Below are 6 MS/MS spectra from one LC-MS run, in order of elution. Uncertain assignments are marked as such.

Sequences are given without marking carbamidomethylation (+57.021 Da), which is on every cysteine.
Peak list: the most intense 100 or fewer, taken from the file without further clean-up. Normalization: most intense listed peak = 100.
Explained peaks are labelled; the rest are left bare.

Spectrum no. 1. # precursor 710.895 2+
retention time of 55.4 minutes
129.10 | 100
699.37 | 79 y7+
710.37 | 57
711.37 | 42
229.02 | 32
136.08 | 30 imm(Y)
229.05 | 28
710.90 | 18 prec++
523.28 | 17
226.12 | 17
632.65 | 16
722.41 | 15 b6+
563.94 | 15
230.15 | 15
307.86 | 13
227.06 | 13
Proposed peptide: KFAVYLPPKAETG
Posterior probability: 60%

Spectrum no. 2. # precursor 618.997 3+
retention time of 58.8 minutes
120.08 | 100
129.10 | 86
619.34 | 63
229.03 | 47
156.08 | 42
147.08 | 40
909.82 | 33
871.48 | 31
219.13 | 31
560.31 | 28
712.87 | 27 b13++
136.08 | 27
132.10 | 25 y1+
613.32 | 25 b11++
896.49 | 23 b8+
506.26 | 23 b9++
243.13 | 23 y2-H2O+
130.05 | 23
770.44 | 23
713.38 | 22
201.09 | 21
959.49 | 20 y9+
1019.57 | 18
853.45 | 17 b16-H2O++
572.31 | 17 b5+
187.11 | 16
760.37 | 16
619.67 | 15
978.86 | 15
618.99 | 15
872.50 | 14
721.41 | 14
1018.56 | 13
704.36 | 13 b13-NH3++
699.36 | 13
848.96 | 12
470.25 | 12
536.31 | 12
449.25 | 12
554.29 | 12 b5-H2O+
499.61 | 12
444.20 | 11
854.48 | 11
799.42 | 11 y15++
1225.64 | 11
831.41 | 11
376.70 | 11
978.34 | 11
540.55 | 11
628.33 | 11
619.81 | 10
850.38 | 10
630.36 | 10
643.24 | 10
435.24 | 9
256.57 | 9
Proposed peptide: KEDKAPQVDVDKAVAEL
Posterior probability: 90%

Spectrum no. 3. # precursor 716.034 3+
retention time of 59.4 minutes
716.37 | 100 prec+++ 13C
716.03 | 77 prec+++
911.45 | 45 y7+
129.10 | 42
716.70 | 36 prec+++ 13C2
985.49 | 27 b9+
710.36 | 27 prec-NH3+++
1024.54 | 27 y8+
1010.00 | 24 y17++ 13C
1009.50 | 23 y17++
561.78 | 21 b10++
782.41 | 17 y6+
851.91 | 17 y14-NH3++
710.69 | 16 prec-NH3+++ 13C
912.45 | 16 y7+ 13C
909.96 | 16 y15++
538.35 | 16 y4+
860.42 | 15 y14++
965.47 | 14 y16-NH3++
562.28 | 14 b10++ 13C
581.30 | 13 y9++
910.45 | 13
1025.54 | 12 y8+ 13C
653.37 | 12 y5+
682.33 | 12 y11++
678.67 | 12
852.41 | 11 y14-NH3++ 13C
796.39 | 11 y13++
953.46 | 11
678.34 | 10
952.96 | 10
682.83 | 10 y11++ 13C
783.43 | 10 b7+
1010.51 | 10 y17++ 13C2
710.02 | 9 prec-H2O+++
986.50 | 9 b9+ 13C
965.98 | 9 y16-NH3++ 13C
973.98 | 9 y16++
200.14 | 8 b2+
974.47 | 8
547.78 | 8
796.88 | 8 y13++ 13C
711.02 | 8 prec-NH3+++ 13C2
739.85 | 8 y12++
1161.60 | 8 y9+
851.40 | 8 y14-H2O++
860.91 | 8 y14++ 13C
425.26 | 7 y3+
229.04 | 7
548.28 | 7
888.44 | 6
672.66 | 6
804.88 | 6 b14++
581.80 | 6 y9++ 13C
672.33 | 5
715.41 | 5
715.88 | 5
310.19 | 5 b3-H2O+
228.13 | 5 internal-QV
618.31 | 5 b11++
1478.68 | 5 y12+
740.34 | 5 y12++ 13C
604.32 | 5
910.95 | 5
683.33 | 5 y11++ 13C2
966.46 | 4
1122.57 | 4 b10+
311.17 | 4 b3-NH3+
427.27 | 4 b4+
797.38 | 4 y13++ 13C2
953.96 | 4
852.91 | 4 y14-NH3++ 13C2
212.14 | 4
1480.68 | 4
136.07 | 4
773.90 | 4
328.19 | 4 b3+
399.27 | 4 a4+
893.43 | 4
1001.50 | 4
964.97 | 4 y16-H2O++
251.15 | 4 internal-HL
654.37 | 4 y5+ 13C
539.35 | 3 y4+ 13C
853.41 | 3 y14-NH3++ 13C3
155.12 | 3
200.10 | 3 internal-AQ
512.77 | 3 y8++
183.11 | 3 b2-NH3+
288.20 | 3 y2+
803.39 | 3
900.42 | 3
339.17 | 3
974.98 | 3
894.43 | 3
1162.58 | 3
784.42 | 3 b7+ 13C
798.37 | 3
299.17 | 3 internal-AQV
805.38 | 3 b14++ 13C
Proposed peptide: KAQVQLDSDHLEEDIHRL
Posterior probability: 99%

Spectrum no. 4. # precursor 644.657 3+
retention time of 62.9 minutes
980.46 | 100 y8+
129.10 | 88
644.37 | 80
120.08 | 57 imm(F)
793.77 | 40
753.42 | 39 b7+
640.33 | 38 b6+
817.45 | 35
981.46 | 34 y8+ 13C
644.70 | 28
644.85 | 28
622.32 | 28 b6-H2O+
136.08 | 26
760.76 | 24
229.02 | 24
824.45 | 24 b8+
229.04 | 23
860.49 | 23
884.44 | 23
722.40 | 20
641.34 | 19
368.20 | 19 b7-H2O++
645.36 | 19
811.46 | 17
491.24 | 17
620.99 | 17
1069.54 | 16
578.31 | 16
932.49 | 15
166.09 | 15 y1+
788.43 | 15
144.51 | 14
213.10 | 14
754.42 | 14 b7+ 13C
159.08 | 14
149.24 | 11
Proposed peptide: KSEPPTLAQPSRWSSNF
Posterior probability: 90%

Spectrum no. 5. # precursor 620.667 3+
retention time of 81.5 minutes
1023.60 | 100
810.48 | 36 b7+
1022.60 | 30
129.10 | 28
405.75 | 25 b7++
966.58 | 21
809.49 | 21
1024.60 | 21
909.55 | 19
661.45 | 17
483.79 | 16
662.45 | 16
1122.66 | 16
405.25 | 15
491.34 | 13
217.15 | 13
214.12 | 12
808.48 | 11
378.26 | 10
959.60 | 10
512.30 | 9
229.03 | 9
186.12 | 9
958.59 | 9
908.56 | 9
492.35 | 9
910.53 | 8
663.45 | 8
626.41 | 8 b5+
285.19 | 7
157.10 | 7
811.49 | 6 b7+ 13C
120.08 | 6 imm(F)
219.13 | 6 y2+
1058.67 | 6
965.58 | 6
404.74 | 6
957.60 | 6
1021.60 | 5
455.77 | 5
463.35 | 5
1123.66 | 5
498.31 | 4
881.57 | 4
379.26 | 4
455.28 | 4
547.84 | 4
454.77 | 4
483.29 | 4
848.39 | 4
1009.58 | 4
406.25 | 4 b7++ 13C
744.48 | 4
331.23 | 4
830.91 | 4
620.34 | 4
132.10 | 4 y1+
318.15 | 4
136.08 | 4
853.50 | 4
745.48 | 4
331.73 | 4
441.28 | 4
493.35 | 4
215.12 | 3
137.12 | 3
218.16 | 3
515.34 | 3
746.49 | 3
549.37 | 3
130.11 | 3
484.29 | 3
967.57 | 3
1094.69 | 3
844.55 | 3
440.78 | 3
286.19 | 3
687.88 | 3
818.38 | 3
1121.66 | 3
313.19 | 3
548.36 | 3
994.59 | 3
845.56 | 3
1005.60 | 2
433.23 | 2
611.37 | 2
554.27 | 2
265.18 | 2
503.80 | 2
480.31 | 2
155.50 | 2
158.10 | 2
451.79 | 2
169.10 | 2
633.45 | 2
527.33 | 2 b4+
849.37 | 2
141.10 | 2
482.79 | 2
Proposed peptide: KLVWVPSDKSGFEPASL
Posterior probability: 90%

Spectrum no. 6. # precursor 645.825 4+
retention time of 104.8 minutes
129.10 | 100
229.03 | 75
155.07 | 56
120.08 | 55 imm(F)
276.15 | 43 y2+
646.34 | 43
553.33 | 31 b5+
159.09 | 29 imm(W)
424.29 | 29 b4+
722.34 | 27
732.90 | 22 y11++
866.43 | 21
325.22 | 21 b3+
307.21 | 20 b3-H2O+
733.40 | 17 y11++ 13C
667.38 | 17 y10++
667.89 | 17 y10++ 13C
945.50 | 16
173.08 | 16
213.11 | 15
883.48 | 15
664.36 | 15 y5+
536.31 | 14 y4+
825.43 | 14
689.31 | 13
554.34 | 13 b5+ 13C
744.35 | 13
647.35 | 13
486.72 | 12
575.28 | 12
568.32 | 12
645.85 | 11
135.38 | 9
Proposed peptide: KPVVEM[Oxidation]DGDEMTRIIWQFIKE
Posterior probability: 80%
Other possibilities: KPVVEMDGDEM[Oxidation]TRIIWQFIKE, probability 5%
Positional isomers that this scan does not fully resolve.

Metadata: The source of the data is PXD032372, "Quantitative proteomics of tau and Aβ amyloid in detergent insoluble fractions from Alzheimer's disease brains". Species of origin: Homo sapiens. Recorded for this sample: material: frontal cortex; clinical group: Alzheimer's disease. The protease used was Lys-N. Instrument and fragmentation method: Orbitrap Eclipse, HCD.